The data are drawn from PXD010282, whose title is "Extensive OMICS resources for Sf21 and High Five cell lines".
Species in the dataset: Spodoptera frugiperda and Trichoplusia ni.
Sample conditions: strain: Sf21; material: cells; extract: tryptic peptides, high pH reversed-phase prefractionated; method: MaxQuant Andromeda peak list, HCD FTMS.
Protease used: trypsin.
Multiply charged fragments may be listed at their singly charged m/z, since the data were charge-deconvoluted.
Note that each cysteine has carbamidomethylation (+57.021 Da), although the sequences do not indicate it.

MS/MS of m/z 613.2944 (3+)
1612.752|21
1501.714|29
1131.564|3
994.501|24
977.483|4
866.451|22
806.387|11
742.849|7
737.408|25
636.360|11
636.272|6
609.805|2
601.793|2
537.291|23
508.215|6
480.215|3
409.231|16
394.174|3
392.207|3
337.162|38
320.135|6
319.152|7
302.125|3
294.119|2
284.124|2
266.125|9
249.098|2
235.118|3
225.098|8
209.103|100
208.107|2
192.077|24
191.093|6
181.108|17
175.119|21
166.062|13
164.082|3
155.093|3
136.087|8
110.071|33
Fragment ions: H immonium (110.071) | y1 (175.119) | a2 (181.108) | b2-H2O (191.093) | b2 (209.103) | internal SH (225.098) | internal PH (235.118) | internal HQ (266.125) | internal PAD (284.124) | b3-H2O (319.152) | b3-NH3 (320.135) | b3 (337.162) | y3-NH3 (392.207) | y3 (409.231) | internal PADSH (508.215) | y5 (537.291) | y11++ (609.805) | internal PADSHQ (636.272) | y6 (636.360) | y7 (737.408) | y14-NH3++ (742.849) | y15-H2O++ (806.387) | y8 (866.451) | y9-NH3 (977.483) | y9 (994.501) | y10 (1131.564) | y14 (1501.714) | y15-NH3 (1612.752)
Putative peptide: AHQPADSHQETVGAPHR (prob. 99%)
Molecular formula: C76H116N28O26
Calculated mass: 1836.8616 Da
Error: -0.1 ppm
Explained intensity: 87%
Backbone bonds with an ion: 11 of 16
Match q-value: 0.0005
Source protein: SFRICE_029395 (SFRICE_029395, A0A2H1W011)
Residues: 239-255
Observed mass: 1836.861 Da
Residues whose order the peaks leave open: A1-H2, P4-D6, G13-A14, P15-H16